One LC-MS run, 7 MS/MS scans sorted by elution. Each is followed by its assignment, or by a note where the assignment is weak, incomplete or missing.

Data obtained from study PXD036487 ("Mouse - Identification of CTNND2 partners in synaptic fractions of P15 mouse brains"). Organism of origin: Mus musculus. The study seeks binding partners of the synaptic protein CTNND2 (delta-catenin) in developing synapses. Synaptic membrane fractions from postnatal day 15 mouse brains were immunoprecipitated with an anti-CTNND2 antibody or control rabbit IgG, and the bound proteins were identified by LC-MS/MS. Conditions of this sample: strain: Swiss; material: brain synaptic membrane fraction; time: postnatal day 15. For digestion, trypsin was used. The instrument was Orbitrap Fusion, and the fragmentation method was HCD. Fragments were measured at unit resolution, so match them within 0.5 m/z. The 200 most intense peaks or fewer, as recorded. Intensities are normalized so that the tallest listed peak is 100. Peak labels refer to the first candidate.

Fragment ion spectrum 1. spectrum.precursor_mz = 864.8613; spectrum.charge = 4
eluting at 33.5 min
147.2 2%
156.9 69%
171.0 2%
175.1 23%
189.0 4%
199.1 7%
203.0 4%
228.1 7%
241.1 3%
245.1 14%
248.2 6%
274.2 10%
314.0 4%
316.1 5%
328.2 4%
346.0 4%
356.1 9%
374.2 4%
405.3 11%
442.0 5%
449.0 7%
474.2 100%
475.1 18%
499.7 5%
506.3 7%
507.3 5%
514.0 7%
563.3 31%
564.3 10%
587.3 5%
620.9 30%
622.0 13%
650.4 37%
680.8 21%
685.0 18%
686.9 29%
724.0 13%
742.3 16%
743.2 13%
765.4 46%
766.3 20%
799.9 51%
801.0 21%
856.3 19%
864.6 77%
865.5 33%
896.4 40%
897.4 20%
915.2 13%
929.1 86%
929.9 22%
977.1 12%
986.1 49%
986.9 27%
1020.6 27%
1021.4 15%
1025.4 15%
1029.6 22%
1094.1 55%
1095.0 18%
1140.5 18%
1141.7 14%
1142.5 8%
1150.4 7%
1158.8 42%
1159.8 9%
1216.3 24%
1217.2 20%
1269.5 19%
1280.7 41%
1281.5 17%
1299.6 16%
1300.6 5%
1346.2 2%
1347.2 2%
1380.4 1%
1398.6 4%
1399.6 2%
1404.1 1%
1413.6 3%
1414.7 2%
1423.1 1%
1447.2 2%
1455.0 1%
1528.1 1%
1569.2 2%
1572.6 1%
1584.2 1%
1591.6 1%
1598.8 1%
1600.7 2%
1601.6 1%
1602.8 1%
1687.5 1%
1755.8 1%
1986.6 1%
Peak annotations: 929.1 is b15++, 1094.1 is b18++, 799.9 is b13++, 986.1 is b16++, 765.4 is y7, 1158.8 is b19++, 1280.7 is b21++, 896.4 is y8, 650.4 is y6, 563.3 is y5, 620.9 is b10++, 686.9 is b17+++, 1020.6 is b17-H2O++, 1216.3 is b20++, 175.1 is y1, 1029.6 is b17++, 766.3 is y7 iso1, 1269.5 is y11, 685.0 is b11++, 1140.5 is y10, 742.3 is b12++, 1025.4 is y9, 977.1 is b16-H2O++, 405.3 is y3, 564.3 is y5 iso1, 274.2 is y2, 506.3 is y4, 514.0 is b8++, 449.0 is y8++, 1398.6 is y12, 203.0 is y3++, 1346.2 is b22++, 1399.6 is y12 iso1, 1598.8 is b13
Candidate sequences:
* RQEAQQREVDQDDEENSEEDEMDSGTMVR at M+1, probability 95%

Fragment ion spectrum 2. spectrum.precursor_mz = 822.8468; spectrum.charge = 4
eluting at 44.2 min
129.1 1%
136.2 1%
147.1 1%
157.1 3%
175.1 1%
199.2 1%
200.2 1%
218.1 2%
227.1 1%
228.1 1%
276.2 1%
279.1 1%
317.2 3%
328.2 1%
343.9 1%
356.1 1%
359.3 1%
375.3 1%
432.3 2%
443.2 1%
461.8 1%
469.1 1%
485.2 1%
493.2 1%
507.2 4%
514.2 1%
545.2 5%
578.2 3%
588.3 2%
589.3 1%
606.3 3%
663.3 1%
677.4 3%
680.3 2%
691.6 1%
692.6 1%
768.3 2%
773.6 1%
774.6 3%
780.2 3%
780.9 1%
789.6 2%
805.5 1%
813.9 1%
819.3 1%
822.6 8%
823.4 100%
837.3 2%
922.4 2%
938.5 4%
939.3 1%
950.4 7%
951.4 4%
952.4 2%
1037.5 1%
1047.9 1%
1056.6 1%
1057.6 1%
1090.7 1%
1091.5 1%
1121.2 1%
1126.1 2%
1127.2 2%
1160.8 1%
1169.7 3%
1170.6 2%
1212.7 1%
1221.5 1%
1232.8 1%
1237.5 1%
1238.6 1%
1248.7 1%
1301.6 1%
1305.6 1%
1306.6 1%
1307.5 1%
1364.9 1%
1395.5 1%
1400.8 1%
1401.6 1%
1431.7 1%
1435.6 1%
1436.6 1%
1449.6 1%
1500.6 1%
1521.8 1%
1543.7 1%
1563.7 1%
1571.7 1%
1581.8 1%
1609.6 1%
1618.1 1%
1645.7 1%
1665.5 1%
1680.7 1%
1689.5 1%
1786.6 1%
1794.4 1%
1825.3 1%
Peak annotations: 950.4 is b8, 938.5 is y9, 951.4 is b8 iso1, 157.1 is y1-H2O, 606.3 is y5-NH3, 780.2 is y21+++, 1169.7 is y21++, 922.4 is a8, 837.3 is b7, 1126.1 is b19++, 680.3 is y6, 1056.6 is y19++, 939.3 is y9 iso1, 819.3 is b7-H2O, 805.5 is y15++, 1091.5 is y11-NH3, 1121.2 is y20++, 663.3 is b5, 1090.7 is b18++, 276.2 is y2, 1037.5 is y10, 175.1 is y1, 1237.5 is y12, 1305.6 is b11, 1306.6 is b11 iso1, 1232.8 is b21++, 1238.6 is y12 iso1, 1563.7 is b13
Candidate sequences:
* MERMDSSLPEEEEDEDKEAVNGSGSMETR at M+1, probability 99%

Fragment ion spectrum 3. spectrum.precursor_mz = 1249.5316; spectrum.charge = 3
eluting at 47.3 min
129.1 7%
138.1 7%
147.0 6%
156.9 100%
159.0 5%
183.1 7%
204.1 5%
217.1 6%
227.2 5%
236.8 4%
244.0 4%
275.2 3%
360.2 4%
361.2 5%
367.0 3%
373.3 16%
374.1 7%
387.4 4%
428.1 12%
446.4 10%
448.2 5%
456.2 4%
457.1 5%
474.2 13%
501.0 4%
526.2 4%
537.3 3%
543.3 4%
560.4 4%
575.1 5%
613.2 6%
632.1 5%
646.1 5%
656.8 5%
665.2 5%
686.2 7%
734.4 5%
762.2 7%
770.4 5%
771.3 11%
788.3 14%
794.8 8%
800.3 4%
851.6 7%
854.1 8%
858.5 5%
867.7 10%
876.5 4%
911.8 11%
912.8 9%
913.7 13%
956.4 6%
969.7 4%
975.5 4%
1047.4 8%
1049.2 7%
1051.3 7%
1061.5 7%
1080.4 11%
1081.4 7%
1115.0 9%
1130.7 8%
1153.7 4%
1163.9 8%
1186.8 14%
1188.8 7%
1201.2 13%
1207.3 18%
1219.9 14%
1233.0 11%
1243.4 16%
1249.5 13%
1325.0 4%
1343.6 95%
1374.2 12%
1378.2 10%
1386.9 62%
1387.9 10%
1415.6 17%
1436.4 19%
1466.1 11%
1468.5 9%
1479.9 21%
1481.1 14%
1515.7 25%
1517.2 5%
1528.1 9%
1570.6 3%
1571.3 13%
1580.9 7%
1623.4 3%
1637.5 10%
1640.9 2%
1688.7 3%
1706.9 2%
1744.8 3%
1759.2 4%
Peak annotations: 1343.6 is y24++, 1386.9 is y25++, 1479.9 is y27++, 1436.4 is y26++, 373.3 is y3, 1243.4 is parent-H2O+++, 788.3 is b8, 1186.8 is y21++, 474.2 is y4 or b5, 771.3 is b8-NH3, 1061.5 is b11, 129.1 is y1-H2O, 147.0 is y1, 159.0 is b2, 361.2 is b4, 1688.7 is b17-NH3
Candidate sequences:
* ASSDLDQASVSPSEEDSESPSESEKTSDQDFTPEK at M+1, probability 55%
* ASSDLDQASVSPSEEDSESPSESEKTSDQ(+0.98)DFTPEK, probability 35%

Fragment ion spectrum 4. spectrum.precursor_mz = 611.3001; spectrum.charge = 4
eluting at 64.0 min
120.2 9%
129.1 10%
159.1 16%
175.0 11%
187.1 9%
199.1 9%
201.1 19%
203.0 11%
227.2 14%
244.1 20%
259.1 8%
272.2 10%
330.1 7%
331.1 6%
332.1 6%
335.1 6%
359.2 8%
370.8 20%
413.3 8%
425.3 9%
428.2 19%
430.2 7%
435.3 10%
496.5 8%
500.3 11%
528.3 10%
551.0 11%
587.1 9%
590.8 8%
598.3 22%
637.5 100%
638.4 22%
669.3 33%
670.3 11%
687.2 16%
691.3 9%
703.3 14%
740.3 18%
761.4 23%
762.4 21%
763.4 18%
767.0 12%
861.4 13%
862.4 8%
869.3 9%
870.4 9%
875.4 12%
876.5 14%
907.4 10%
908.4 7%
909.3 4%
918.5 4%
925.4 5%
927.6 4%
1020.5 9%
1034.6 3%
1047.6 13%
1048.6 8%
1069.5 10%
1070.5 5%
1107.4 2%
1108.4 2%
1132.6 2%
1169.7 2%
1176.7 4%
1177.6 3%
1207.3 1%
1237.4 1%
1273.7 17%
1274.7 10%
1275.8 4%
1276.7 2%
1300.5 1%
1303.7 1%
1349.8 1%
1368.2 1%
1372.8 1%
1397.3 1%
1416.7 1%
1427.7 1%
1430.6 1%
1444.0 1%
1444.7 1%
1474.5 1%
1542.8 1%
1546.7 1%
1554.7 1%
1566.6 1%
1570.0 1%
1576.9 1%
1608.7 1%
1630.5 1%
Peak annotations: 637.5 is y11++, 669.3 is b7, 598.3 is b6, 370.8 is b8++, 244.1 is a2, 740.3 is b8, 1273.7 is y11, 159.1 is imm W, 687.2 is y12++, 703.3 is y6, 1047.6 is y9, 861.4 is y8, 670.3 is b7 iso1, 175.0 is y1, 272.2 is y2, 1069.5 is b11, 435.3 is b9++, 1274.7 is y11 iso1, 869.3 is b9, 425.3 is y11+++, 1048.6 is y9 iso1, 359.2 is y3, 862.4 is y8 iso1, 430.2 is b4, 335.1 is b7++, 1070.5 is b11 iso1, 1176.7 is y10, 1177.6 is y10 iso1, 1372.8 is y12
Candidate sequences:
* DRASPAAAEEAVPEWASCLKSPR at M+1, probability 99%

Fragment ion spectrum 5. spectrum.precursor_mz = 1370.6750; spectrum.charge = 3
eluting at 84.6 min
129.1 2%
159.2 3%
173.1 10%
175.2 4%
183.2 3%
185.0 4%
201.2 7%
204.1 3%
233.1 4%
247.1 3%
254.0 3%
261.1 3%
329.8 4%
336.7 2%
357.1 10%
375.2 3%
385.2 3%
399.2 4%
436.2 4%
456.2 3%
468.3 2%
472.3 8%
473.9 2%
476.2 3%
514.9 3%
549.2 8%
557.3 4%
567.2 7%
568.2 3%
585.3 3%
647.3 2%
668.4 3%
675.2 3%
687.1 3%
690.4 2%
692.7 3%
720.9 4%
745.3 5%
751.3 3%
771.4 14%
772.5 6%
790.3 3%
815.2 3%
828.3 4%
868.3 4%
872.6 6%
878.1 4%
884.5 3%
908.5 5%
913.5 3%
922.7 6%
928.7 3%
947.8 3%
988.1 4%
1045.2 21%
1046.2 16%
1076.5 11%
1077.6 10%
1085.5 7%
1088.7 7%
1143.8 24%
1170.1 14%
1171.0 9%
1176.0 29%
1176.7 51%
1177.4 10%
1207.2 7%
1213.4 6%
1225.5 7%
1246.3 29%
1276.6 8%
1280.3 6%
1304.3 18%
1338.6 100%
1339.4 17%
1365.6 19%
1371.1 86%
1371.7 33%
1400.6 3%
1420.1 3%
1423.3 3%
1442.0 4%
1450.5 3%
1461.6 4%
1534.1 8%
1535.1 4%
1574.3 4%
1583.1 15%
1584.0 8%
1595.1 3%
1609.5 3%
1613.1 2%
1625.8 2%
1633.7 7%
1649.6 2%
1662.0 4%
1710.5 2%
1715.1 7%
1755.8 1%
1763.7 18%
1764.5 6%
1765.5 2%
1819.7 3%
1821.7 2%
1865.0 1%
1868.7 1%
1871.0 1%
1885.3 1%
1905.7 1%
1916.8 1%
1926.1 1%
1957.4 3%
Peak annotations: 1176.0 is y33+++, 1246.3 is y35+++ or b37-H3PO4+++, 1143.8 is y32+++, 1045.2 is y20++, 1304.3 is y37+++, 1763.7 is y33++, 1583.1 is y30++, 771.4 is y7, 1170.1 is y33-H2O+++, 1076.5 is y10, 357.1 is b4-H2O, 173.1 is a2, 1276.6 is y12, 472.3 is b5, 567.2 is b6-H2O, 201.2 is b2, 772.5 is y7 iso1, 872.6 is y8, 175.2 is y1, 585.3 is b6, 476.2 is y4, 568.2 is b6-H2O iso1, 375.2 is b4, 183.2 is b2-H2O
Candidate sequences:
* TVSSPIPYTPS(+79.97)PSSSRPISPGLSYASHTVGFTPPTSLTR, probability 40%
* TVSSPIPYTPSPSSSRPIS(+79.97)PGLSYASHTVGFTPPTSLTR, probability 20%
* TVSSPIPYTPSPSSS(+79.97)RPISPGLSYASHTVGFTPPTSLTR, probability 10%
* TVSSPIPYTPSPSS(+79.97)SRPISPGLSYASHTVGFTPPTSLTR, probability 10%

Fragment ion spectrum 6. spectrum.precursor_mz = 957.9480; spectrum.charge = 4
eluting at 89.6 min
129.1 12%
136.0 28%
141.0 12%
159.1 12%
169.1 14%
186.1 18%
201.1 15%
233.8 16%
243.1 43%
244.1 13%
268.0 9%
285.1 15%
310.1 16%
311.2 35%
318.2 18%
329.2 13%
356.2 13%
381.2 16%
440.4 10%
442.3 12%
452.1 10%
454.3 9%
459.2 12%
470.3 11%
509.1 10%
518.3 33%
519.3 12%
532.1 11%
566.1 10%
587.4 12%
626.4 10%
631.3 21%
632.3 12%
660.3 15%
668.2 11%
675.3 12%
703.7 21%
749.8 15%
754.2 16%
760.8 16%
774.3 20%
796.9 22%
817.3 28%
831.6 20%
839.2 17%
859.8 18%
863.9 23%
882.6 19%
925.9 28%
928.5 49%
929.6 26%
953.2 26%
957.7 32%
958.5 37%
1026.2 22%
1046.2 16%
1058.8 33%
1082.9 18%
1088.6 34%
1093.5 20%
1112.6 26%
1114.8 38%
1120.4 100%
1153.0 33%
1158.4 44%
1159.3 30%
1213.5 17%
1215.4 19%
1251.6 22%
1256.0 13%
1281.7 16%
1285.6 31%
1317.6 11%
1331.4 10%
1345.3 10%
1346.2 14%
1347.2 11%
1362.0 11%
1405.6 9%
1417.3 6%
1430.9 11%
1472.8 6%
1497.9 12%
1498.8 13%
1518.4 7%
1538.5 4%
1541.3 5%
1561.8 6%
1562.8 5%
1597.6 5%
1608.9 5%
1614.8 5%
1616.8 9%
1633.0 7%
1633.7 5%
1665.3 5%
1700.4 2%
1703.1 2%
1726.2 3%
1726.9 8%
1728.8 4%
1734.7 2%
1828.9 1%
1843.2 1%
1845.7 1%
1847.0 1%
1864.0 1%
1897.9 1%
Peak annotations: 1120.4 is y28+++, 1158.4 is y29+++, 243.1 is b3, 1088.6 is y9, 518.3 is y4, 136.0 is imm Y, 953.2 is parent-H2O++++, 863.9 is y14++, 1251.6 is y10, 631.3 is y5, 1093.5 is b20-NH3++ or b20-H2O++, 186.1 is b2, 381.2 is y3, 169.1 is b2-NH3, 356.2 is b4, 442.3 is a5, 519.3 is y4 iso1, 129.1 is y1-H2O, 470.3 is b5, 626.4 is y10++, 1345.3 is y22++, 1726.9 is y14
Candidate sequences:
* ANGINPEDLSQKEYSDLLNTQDMYNDDLIHFSK at M+1, probability 85%

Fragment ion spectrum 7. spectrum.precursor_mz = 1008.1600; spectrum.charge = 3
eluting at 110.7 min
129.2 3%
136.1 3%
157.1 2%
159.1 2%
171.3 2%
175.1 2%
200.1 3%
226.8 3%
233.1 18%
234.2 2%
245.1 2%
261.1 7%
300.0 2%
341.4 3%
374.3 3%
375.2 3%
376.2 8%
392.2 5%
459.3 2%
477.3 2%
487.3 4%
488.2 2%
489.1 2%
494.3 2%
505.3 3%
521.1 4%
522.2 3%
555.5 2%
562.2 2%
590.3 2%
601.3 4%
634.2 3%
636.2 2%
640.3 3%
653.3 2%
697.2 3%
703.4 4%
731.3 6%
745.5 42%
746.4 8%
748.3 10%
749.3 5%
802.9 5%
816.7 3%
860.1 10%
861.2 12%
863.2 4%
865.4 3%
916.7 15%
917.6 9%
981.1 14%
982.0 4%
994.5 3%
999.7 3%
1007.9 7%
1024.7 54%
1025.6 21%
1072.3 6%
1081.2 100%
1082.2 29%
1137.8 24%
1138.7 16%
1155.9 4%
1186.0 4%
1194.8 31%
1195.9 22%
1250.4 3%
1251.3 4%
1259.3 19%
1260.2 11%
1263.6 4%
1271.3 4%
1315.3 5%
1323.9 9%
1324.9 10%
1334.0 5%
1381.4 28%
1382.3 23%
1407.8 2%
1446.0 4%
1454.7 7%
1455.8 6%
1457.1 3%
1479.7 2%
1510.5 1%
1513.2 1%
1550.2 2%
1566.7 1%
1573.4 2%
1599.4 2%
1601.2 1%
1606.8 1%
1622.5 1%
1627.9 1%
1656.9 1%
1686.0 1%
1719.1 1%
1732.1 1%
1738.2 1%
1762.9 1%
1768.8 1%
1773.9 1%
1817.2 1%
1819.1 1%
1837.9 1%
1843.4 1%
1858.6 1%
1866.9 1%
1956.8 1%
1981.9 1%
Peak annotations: 1081.2 is y18++, 1024.7 is y17++, 745.5 is y12++, 1194.8 is y20++, 1381.4 is y23++, 1137.8 is y19++, 1259.3 is y21++, 233.1 is a2, 916.7 is y15++, 981.1 is y16++, 861.2 is b7, 748.3 is b6, 860.1 is y14++, 1323.9 is y22++, 376.2 is b3, 1454.7 is y24++, 731.3 is b6-NH3, 749.3 is b6 iso1, 392.2 is y3, 802.9 is y13++, 521.1 is y4-H2O, 487.3 is b4-H2O, 505.3 is b4, 634.2 is b5, 994.5 is y8, 865.4 is y7, 640.3 is y10++, 636.2 is y5-NH3, 157.1 is y1-H2O, 653.3 is y5, 175.1 is y1
Candidate sequences:
* IFDEENILSELNDPLREEIVNFNCR at M+1, probability 99%